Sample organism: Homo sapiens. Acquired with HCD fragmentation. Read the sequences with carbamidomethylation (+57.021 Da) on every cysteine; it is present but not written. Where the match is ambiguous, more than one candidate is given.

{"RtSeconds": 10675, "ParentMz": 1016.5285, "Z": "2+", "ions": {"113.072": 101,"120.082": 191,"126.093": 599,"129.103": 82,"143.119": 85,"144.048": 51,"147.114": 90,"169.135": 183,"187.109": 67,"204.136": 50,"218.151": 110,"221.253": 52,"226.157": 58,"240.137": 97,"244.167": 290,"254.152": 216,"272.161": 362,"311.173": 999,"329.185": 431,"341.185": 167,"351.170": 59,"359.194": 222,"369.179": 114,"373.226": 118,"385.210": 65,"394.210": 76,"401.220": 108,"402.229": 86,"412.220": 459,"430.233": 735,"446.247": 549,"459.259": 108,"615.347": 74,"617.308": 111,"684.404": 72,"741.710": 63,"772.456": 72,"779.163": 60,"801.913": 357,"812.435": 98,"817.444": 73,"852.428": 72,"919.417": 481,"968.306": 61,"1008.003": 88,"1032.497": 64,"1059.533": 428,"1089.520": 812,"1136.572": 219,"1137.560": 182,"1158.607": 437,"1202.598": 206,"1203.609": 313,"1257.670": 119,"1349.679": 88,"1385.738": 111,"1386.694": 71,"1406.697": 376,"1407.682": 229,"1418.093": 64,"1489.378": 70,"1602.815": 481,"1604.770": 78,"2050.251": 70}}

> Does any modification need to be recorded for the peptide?
Yes, the peptide bears acetylation on the N-terminus.

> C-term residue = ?
Lysine [K].

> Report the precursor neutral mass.
2031.042 Da, i.e. (m/z − 1.00728) × 2.

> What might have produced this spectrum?
(ac)-ASKTPVGFIGLGNMGNPMAK
Match confidence: 98%

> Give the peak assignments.
m/z 120.082: F immonium
m/z 129.103: y1-H2O
m/z 147.114: y1
m/z 218.151: y2
m/z 254.152: int(PVG)
m/z 311.173: b3-H2O
m/z 329.185: b3
m/z 401.220: int(PVGF)
m/z 412.220: b4-H2O
m/z 430.233: b4
m/z 446.247: y4
m/z 617.308: y6
m/z 801.913: y16^2
m/z 812.435: b8-H2O
m/z 852.428: y17^2
m/z 919.417: y9
m/z 1008.003: precursor-NH3^2
m/z 1032.497: y10
m/z 1089.520: y11
m/z 1202.598: y12
m/z 1349.679: y13
m/z 1406.697: y14
m/z 1602.815: y16

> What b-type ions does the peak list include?
b3 and b4.

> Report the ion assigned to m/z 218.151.
For m/z 218.151, the assignment is y2: the last 2 residues (AK), charge 1+.